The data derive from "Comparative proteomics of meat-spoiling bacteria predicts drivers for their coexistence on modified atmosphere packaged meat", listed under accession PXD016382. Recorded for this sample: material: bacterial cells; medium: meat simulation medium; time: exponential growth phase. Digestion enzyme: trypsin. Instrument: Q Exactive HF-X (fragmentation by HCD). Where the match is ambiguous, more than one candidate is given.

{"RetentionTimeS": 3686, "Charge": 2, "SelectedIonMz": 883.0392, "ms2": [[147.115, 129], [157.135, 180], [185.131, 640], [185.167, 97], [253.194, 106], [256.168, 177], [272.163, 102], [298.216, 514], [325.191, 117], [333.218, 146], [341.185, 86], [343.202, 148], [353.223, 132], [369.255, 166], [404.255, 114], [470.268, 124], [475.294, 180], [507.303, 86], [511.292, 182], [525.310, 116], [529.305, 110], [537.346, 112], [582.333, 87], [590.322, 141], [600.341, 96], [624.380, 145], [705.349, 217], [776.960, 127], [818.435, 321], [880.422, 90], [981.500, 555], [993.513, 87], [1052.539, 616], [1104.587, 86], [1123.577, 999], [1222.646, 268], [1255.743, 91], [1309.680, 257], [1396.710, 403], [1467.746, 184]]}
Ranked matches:
1) IVPSLTTVELNPLALGK (0.35)
2) other (0.65)
Peak labels:
  147.115 y1
  776.960 y15++
  185.167 a2
  1255.743 y12